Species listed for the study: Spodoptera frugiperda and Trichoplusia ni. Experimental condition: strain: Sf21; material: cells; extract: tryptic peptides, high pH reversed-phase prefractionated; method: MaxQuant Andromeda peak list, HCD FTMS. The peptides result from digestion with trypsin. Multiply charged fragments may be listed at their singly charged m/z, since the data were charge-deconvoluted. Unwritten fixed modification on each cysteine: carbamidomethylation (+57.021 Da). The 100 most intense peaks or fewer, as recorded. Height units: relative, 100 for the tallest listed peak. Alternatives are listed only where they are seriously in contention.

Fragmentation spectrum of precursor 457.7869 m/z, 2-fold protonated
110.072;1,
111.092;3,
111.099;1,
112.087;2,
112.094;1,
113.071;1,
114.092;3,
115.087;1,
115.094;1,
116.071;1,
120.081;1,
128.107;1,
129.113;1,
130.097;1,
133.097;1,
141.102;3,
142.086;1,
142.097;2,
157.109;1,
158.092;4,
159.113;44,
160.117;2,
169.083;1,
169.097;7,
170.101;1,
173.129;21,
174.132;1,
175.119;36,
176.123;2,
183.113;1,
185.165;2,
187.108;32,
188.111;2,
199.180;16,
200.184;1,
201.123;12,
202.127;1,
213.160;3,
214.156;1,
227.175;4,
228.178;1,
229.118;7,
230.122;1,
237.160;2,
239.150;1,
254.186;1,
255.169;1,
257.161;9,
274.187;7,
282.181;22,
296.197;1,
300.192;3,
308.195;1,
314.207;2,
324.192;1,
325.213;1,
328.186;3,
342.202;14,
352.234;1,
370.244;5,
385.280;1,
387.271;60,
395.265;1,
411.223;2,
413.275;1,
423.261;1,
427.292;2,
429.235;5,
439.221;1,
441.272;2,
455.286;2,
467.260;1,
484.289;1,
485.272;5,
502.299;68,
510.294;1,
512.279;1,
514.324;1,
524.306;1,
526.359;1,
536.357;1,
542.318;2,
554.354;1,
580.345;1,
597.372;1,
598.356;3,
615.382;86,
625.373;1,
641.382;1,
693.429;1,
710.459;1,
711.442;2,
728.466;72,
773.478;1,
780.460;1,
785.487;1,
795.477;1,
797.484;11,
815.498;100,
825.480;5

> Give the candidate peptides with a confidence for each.
VSLLDLVR
Confidence in the match: 0.99

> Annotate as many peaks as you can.
y7: 815.498
y5: 615.382
y6: 728.466
y4: 502.299
y3: 387.271
a2: 159.113
y1: 175.119
b2: 187.108
b3-H2O: 282.181
internal-SL-CO: 173.129
internal-LL-CO: 199.180
internal-LLD: 342.202
internal-SL: 201.123
y7-H2O: 797.484
y2-NH3: 257.161
b2-H2O: 169.097
y2: 274.187
internal-LD: 229.118
y4-NH3: 485.272
y3-NH3: 370.244
internal-SLLD: 429.235
internal-LL: 227.175
y1-NH3: 158.092
b3: 300.192
internal-DLV: 328.186
y5-NH3: 598.356
internal-LV: 213.160
internal-LV-CO: 185.165
a2 isotope: 160.117
internal-LDLV: 441.272
b2 isotope: 188.111
y1 isotope: 176.123
internal-SLL: 314.207
internal-LLDL: 455.286
y6-NH3: 711.442
imm R-NH3: 112.087
internal-LL-CO isotope: 200.184
internal-SL-H2O: 183.113
internal-SL-CO isotope: 174.132
b4: 413.275
y1-H2O: 157.109
internal-SL isotope: 202.127
y5-H2O: 597.372
internal-SLL-H2O: 296.197
y4-H2O: 484.289
b4-H2O: 395.265
y5 2+: 308.195
b2-H2O isotope: 170.101
b5-H2O: 510.294
internal-LD isotope: 230.122
y6-H2O: 710.459
internal-LL isotope: 228.178
a4: 385.280
imm R: 129.113
b6: 641.382

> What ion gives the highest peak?
That's y7 at m/z 815.498, in other words the last 7 residues (SLLDLVR), charge 1+.

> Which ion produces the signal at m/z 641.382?
mz=641.382; ion=b6; description=the first 6 residues (VSLLDL), charge 1+

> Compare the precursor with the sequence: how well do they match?
The calculated m/z comes out at 457.7871, for an error of -0.5 ppm.